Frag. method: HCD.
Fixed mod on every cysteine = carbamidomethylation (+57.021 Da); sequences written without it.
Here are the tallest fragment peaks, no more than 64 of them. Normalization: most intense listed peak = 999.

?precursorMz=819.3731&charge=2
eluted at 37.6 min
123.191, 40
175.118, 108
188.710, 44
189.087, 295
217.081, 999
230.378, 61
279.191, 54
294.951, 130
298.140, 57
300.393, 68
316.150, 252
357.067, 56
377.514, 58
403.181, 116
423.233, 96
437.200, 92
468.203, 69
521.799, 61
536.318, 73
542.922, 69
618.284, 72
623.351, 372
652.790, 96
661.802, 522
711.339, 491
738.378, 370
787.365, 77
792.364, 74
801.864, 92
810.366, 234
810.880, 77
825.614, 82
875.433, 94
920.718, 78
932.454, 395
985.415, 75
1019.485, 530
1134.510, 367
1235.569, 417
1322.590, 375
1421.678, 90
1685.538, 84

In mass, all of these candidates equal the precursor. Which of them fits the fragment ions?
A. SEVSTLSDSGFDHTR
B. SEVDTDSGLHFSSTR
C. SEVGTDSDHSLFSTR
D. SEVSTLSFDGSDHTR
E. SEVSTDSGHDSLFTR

E fits best. Looking at matched b and y ions, we get 11 for A, 7 for B, 8 for C, 11 for D and 18 for E.

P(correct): 99%
Matched peaks:
- y_1, 175.118
- a_2, 189.087
- b_2, 217.081
- b_3-H2O, 298.140
- b_3, 316.150
- b_4, 403.181
- y_3, 423.233
- y_4, 536.318
- y_11++, 618.284
- y_5, 623.351
- y_12-H2O++, 652.790
- y_12++, 661.802
- y_13++, 711.339
- y_6, 738.378
- prec-H2O++, 810.366
- y_7, 875.433
- y_8, 932.454
- y_9, 1019.485
- y_10, 1134.510
- y_11, 1235.569
- y_12, 1322.590
- y_13, 1421.678